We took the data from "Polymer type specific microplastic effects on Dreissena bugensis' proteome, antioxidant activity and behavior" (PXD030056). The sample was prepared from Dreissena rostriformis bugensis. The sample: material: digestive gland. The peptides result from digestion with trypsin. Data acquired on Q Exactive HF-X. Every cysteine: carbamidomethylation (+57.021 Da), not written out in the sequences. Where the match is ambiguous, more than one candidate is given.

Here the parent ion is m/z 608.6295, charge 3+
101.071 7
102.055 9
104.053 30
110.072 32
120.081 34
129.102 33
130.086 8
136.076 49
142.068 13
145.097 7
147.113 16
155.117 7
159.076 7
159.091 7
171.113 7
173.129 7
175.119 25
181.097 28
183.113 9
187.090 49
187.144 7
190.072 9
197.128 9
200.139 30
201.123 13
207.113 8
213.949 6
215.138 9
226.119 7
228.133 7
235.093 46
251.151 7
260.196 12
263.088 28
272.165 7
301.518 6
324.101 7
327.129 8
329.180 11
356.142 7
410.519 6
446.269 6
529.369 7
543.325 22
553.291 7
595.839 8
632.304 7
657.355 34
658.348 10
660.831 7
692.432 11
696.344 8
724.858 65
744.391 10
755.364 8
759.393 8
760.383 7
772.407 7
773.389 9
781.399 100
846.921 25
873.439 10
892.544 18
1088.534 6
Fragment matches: 781.399: y15(2+); 724.858: y14(2+); 235.093: a2; 104.053: imm M; 263.088: b2; 846.921: y16(2+); 175.119: y1; 543.325: y5; 744.391: y7; 197.128: internal-TI-H2O; 215.138: internal-TI; 696.344: y13(2+); 187.144: internal-TI-CO; 272.165: y5(2+); 171.113: internal-LG; 660.831: y12(2+); 159.076: internal-GT; 553.291: y10(2+); 446.269: y4; 1088.534: y10-NH3
Putative IDs: {"MMLGATNPLESNPGTIR + a sodium ion in place of a proton (+21.982 Da) (site open)": "high, 90%"}
Protein: Nucleoside diphosphate kinase (DPMN_116739, A0A9D4KPC5) | Location: 91-107